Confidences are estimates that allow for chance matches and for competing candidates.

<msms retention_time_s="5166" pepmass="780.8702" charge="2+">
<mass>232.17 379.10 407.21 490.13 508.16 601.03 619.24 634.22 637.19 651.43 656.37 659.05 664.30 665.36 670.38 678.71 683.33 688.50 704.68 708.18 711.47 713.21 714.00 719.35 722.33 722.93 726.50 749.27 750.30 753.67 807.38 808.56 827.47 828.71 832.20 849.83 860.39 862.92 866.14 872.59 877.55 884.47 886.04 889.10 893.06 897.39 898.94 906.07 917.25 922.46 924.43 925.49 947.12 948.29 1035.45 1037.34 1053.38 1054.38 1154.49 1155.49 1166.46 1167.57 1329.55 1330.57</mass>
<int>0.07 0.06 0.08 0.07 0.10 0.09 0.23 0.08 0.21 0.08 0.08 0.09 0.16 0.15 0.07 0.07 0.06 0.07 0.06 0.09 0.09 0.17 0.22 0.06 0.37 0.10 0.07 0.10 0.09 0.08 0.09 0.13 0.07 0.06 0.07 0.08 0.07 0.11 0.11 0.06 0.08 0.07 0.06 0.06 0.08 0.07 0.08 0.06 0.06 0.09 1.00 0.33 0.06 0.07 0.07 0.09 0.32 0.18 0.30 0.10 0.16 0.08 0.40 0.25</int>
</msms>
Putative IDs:
* DAGYTEPYRLYNV, confident
Formula: C71H101N17O23; Theoretical neutral mass: 1559.7256 Da; Error: +0.1 ppm; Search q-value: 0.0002; From protein: Glucosidase 2 subunit alpha (gls2, Q9US55); Protein positions: 265-277
Annotation:
m/z 924.43: y7
m/z 1329.55: b11
m/z 722.33: b12²⁺
m/z 925.49: y7 iso1
m/z 1053.38: y8 or b9
m/z 1154.49: y9
m/z 1330.57: b11 iso1
m/z 619.24: b6-H2O
m/z 637.19: b6
m/z 664.30: y5
m/z 1166.46: b10
m/z 1155.49: y9 iso1
m/z 508.16: b5 or y4
m/z 1167.57: b10 iso1
m/z 407.21: b4
m/z 232.17: y2
m/z 490.13: b5-H2O
m/z 897.39: b8
m/z 827.47: y6
m/z 379.10: a4

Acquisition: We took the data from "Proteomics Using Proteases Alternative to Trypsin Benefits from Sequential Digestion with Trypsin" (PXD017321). Sample from Schizosaccharomyces pombe OY26. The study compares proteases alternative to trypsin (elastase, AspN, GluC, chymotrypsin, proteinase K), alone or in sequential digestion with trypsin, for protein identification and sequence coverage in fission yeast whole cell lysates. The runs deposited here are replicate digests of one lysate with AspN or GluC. Conditions of this sample: strain: oy26; material: whole cell lysate; extract: in-gel digest with AspN. Enzyme: Asp-N. Instrument used: LTQ Orbitrap Elite. Fragmentation used: CID. Fragment tolerance: 0.5 m/z.